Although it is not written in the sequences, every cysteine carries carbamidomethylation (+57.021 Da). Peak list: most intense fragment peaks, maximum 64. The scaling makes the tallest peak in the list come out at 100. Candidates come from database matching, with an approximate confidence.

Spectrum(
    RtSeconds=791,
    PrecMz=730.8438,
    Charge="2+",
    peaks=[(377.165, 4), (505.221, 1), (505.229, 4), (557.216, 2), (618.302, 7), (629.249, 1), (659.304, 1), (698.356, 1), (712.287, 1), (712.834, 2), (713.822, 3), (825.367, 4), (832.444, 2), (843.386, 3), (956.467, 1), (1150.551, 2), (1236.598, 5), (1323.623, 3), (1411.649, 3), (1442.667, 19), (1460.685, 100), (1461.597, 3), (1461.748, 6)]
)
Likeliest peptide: HSSSTETIIQDDK (confidence 99%)
PTMs: none; Molecular formula: C59H97N17O26; Calculated mass: 1459.6791 Da; Matched intensity: 76%; Precursor neutral mass: 1459.673 Da
Annotation: 377.165 = y3; 505.229 = y4; 618.302 = y5; 629.249 = b6; 712.287 = b7-18; 825.367 = b8-18; 832.444 = y7; 843.386 = b8; 956.467 = b9; 1236.598 = y11; 1323.623 = y12; 1460.685 = p

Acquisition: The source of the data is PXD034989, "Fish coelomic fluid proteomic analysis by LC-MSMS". Digestion of the proteins employed trypsin. Note that the instrument was timsTOF Pro.